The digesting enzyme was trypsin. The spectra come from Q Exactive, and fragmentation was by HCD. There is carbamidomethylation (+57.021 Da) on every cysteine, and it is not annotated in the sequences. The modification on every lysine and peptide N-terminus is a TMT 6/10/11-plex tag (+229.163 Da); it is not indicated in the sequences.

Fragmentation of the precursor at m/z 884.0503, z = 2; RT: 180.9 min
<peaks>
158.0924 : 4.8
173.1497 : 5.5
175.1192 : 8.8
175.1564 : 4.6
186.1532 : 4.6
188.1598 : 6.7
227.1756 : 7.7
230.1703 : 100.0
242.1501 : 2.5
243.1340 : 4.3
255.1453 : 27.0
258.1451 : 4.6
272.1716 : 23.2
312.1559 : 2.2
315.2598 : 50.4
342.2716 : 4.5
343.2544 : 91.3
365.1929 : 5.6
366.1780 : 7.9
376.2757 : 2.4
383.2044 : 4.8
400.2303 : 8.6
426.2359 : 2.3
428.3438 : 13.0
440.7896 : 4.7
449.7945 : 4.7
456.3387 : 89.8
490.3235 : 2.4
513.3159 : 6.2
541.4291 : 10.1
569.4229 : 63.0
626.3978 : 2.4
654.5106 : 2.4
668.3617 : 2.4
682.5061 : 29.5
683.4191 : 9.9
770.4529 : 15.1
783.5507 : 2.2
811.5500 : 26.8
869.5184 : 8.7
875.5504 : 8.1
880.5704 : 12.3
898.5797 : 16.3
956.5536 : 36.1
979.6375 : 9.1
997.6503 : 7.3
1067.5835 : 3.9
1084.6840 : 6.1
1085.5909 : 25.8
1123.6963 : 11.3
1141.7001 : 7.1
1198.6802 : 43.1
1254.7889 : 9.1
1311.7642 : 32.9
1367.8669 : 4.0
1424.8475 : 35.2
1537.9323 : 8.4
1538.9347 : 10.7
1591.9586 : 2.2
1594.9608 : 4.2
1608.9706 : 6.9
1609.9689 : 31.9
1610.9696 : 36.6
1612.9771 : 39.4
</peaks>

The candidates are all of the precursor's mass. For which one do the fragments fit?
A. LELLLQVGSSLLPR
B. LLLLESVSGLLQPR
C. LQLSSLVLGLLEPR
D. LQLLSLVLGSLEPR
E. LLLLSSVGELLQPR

Option B. Compare the matched b and y ions: 6 for A, 24 for B, 4 for C, 4 for D and 16 for E.

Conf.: 99%
Marked peaks: tag ion 230.1703, b1 343.2544, b2 456.3387, b3 569.4229, a1 315.2598, y11 1198.6802, y9 956.5536, y13 1424.8475, y12 1311.7642, b4 682.5061, y2-NH3 255.1453, b5 811.5500, y10 1085.5909, y2 272.1716, b6 898.5797, y7 770.4529, a2 428.3438, b6-H2O 880.5704, b9-H2O 1123.6963, a3 541.4291, y6 683.4191, b10 1254.7889, b7-H2O 979.6375, y1 175.1192, y8 869.5184, y3 400.2303, int(LL) 227.1756, b7 997.6503, b9 1141.7001, y4 513.3159, b8 1084.6840, y1-NH3 158.0924, y3-NH3 383.2044, int(SGL) 258.1451, int(LE) 243.1340, b11 1367.8669, y10-H2O 1067.5835, int(LQ) 242.1501, a4 654.5106, y5 626.3978, a5 783.5507